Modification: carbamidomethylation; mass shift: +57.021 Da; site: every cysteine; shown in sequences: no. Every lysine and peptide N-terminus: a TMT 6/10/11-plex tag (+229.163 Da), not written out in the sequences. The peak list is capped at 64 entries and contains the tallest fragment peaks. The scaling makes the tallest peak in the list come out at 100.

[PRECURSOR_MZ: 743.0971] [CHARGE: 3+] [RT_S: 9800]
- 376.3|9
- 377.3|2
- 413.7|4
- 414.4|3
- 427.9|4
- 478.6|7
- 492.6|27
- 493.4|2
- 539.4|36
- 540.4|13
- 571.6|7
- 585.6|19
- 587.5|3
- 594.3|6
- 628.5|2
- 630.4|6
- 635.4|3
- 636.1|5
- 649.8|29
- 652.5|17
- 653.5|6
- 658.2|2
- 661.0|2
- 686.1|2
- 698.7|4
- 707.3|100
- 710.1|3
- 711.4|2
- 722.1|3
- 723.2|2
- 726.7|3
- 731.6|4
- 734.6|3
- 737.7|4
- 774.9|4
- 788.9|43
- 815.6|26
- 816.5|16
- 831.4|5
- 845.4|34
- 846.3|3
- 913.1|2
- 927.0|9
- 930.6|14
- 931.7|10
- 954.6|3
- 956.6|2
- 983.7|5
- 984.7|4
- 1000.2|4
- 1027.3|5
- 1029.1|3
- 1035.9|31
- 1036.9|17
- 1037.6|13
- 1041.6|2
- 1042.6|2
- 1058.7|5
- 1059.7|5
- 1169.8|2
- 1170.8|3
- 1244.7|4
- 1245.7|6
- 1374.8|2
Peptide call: KGPLEWQDYIYK (confidence 99%)
Modified residues: only the fixed ones
Formula: C98[13C]12H166N19[15N]3O26
Theoretical neutral mass: 2226.2657 Da
Precursor error: +1.7 ppm
Bonds covered: 9 of 11
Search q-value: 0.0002
Protein match: Gem-associated protein 6 (GEMIN6, Q8WXD5)
Residues: 7-18
Protein's organism: Homo sapiens
Fragment ions: b8^2 707.3, b9^2 788.9, y2 539.4, b10^2 845.4, b7^2 649.8, b5^2 492.6, y4 815.6, b6^2 585.6, y3 652.5, y4 M+1 816.5, y5 930.6, y2 M+1 540.4, y5 M+1 931.7, y1 376.3, y3 M+1 653.5, y6 1058.7, b5 983.7, b4^2 427.9, y7 1244.7, b5 M+1 984.7, y3-NH3 635.4, b1 587.5, b6 1169.8, y1 M+1 377.3

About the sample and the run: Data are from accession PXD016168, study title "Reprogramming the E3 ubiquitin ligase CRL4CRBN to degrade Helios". Sample origin: Homo sapiens. Protein digestion was performed with trypsin. The measurements used Orbitrap Fusion Lumos as the mass spectrometer and CID for fragmentation. MS2 resolution: low (0.5 m/z tolerance).